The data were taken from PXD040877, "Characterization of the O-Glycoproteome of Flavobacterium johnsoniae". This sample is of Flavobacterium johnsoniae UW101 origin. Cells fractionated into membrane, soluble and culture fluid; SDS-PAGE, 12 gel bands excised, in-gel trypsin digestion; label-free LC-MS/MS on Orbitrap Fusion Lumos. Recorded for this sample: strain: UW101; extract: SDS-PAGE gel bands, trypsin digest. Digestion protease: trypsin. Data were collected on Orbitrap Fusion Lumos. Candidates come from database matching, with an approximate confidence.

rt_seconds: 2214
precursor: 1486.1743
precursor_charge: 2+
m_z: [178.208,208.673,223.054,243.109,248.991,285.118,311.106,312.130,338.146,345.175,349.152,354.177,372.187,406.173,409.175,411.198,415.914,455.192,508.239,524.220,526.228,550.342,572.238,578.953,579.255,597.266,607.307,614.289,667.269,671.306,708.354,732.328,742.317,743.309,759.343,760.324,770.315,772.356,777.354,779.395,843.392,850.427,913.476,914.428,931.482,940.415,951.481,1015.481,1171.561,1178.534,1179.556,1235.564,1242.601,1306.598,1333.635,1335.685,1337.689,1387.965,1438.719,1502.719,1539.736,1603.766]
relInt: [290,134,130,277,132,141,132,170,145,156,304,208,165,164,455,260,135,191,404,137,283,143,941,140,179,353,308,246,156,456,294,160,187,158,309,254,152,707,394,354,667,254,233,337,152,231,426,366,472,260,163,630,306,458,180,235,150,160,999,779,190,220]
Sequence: GNASVNAYYQADNTPVAGYTAATVYM(ox)DK, 0.99
PTMs: oxidation on M26
Calculated monoisotopic mass: 2970.3342 Da
Precursor mass error: -0.0 ppm
Share of listed intensity explained: 76%
Bond coverage: 16 of 27
Protein match: SusC-like TonB-dependent receptor (Fjoh_0736, A5FLZ8)
Position in protein: 766-793
Organism: Flavobacterium johnsoniae
Observed mass: 2970.334 Da
Order not shown by the fragments: G1-A3, S4-A7, Q10-N13, P15-V16, M26-K28
Fragment matches: 243.109: b3; 311.106: int YM(ox); 312.130: b4-H2O; 345.175: y3-CH4SO; 349.152: int NAY; 372.187: int NASV; 409.175: y3; 411.198: b5-H2O; 455.192: int YYQ; 508.239: y4-CH4SO; 526.228: b6-NH3; 572.238: y4; 597.266: b7-NH3; 607.307: y5-CH4SO; 614.289: b7; 671.306: y5; 708.354: y6-CH4SO; 759.343: b8-H2O; 760.324: b8-NH3; 772.356: y6; 777.354: b8; 779.395: y7-CH4SO; 843.392: y7; 850.427: y8-CH4SO; 914.428: y8; 940.415: b9; 951.481: y9-CH4SO; 1015.481: y9; 1171.561: y11-CH4SO; 1178.534: y10; 1235.564: y11; 1242.601: y12-CH4SO; 1306.598: y12; 1438.719: y14-CH4SO; 1502.719: y14; 1603.766: y15